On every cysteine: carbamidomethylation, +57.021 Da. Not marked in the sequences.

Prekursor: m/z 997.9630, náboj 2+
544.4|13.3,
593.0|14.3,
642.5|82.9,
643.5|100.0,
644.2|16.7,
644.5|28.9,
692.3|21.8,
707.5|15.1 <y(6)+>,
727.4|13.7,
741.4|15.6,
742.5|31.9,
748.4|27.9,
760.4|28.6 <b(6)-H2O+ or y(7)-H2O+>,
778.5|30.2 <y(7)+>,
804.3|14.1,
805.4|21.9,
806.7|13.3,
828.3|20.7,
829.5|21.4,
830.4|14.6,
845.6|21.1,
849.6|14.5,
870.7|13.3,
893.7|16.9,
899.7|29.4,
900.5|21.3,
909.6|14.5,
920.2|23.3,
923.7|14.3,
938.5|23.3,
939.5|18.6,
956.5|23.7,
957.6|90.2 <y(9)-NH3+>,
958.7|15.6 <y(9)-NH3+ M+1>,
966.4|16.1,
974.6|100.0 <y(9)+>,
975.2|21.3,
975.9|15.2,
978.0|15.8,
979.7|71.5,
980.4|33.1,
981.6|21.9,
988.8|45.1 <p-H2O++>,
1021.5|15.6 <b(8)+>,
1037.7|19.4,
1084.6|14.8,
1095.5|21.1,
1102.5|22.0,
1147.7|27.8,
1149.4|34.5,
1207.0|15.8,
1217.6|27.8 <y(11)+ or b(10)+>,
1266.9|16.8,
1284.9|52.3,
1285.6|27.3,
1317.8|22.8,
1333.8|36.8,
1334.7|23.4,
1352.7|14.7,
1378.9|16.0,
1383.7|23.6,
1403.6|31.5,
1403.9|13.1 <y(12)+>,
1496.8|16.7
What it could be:
- LDAEYWDQPVASSVMQR (very likely)
Modifications: none | Calculated mass: 1993.9204 Da | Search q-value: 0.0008 | Taxon: Prymnesium parvum | Observed mass: 1993.911 Da

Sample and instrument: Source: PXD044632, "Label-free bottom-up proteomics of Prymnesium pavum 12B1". The sample was sourced from Prymnesium parvum. Protease used: trypsin. Data were collected with CID fragmentation on Orbitrap Fusion. Fragment tolerance: 0.5 m/z.